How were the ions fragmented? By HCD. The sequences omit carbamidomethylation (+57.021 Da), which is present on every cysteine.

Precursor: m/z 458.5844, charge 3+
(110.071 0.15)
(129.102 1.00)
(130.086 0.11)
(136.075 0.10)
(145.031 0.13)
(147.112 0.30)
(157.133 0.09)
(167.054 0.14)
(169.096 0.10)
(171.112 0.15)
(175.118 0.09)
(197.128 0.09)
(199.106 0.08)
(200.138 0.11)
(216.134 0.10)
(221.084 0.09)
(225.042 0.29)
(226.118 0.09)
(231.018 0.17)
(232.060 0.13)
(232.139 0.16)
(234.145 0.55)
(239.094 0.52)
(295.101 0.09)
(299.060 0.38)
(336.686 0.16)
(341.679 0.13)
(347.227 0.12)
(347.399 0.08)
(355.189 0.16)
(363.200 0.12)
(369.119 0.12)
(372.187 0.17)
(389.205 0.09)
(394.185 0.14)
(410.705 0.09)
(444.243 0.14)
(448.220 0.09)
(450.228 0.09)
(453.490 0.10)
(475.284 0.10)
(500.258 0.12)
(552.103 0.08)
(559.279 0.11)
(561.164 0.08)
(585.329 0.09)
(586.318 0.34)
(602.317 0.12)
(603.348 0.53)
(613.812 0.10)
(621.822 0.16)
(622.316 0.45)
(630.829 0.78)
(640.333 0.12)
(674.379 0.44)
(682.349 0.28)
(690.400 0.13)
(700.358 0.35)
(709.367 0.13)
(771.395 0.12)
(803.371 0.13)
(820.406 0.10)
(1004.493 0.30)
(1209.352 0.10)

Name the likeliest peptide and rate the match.
LGAKDNTAQQISK
Est. probability: 99%

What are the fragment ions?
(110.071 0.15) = none
(129.102 1.00) = y1-H2O
(130.086 0.11) = y1-NH3
(136.075 0.10) = none
(145.031 0.13) = none
(147.112 0.30) = y1
(157.133 0.09) = none
(167.054 0.14) = none
(169.096 0.10) = none
(171.112 0.15) = b2
(175.118 0.09) = none
(197.128 0.09) = none
(199.106 0.08) = none
(200.138 0.11) = internal AK
(216.134 0.10) = y2-H2O
(221.084 0.09) = none
(225.042 0.29) = none
(226.118 0.09) = none
(231.018 0.17) = none
(232.060 0.13) = none
(232.139 0.16) = none
(234.145 0.55) = y2
(239.094 0.52) = none
(295.101 0.09) = none
(299.060 0.38) = none
(336.686 0.16) = none
(341.679 0.13) = b7-H2O^2
(347.227 0.12) = y3
(347.399 0.08) = none
(355.189 0.16) = none
(363.200 0.12) = none
(369.119 0.12) = none
(372.187 0.17) = internal GAKD
(389.205 0.09) = none
(394.185 0.14) = none
(410.705 0.09) = none
(444.243 0.14) = none
(448.220 0.09) = none
(450.228 0.09) = b9^2
(453.490 0.10) = none
(475.284 0.10) = y4
(500.258 0.12) = none
(552.103 0.08) = none
(559.279 0.11) = none
(561.164 0.08) = none
(585.329 0.09) = y5-H2O
(586.318 0.34) = y5-NH3
(602.317 0.12) = y11^2
(603.348 0.53) = y5
(613.812 0.10) = none
(621.822 0.16) = y12-H2O^2
(622.316 0.45) = y12-NH3^2
(630.829 0.78) = y12^2
(640.333 0.12) = none
(674.379 0.44) = y6
(682.349 0.28) = b7-H2O
(690.400 0.13) = none
(700.358 0.35) = b7
(709.367 0.13) = none
(771.395 0.12) = b8
(803.371 0.13) = none
(820.406 0.10) = none
(1004.493 0.30) = y9
(1209.352 0.10) = none

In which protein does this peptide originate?
Serpin B4 (SERPINB4, P48594), residues 43 to 55.

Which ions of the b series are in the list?
b2, b7, b8 and b9.